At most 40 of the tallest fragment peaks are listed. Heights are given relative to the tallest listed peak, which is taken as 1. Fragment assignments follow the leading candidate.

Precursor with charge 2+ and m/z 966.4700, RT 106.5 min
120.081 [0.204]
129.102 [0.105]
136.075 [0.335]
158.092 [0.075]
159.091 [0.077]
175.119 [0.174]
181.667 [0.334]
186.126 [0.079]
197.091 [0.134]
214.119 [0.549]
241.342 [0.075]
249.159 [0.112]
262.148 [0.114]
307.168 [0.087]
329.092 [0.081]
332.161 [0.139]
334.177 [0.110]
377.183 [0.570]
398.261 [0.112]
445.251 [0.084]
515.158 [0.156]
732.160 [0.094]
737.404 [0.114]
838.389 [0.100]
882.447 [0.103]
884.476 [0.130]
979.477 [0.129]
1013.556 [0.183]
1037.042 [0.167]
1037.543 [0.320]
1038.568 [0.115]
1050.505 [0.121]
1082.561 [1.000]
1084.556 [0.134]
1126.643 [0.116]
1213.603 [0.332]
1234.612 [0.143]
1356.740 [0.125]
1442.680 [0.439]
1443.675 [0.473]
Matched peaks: {"120.081": "F immonium", "136.075": "Y immonium", "158.092": "y(1)-NH3", "175.119": "y(1)", "186.126": "a(2)", "197.091": "b(2)-NH3", "214.119": "b(2)", "262.148": "y(2)", "334.177": "YLG internal", "377.183": "b(3)", "737.404": "y(6)", "884.476": "y(7)", "1082.561": "y(9)", "1213.603": "y(10)", "1442.680": "y(13)", "1443.675": "y(13) isotope"}
Plausible peptides:
* VNYLGGDMPTFTLNFSR [99%]
Modified residues: none
Molecular formula: C87H130N22O26S
Monoisotopic mass: 1930.9247 Da
Precursor mass error: +0.4 ppm
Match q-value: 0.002
Protein match: Glutamate decarboxylase (gadB, I6YG46)
Stretches of unproven order: V1-N2, G5-D7, P9-T10, T12-F15

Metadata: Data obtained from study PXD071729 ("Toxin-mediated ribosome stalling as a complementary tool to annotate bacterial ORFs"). Sample: Mycobacterium tuberculosis H37Rv. Enzymatic digestion was performed using trypsin. Source instrument: Orbitrap Eclipse.